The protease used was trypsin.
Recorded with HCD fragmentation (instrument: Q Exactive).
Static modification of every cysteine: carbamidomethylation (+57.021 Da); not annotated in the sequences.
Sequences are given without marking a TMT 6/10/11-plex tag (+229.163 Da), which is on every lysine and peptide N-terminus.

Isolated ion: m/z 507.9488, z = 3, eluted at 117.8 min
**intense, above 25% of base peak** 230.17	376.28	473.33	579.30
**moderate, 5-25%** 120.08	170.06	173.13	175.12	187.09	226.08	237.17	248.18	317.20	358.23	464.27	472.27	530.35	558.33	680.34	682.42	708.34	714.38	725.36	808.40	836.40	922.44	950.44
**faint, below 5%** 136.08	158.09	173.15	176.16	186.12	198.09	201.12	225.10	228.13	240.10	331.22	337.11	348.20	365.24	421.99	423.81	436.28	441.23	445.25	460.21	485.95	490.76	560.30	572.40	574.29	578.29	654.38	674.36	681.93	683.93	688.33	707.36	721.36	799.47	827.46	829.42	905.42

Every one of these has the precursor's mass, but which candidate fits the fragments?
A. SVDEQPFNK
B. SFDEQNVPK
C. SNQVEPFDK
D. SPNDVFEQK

Select B (SFDEQNVPK). b and y ions matched: 2 for A, 11 for B, 2 for C and 2 for D.

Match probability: 0.99
What each peak is:
m/z 120.08: F immonium
m/z 230.17: whole tag
m/z 237.17: y2++
m/z 317.20: b1
m/z 376.28: y1
m/z 436.28: a2
m/z 464.27: b2
m/z 472.27: y6++
m/z 473.33: y2
m/z 572.40: y3
m/z 579.30: b3
m/z 680.34: a4
m/z 708.34: b4
m/z 808.40: a5
m/z 836.40: b5
m/z 922.44: a6
m/z 950.44: b6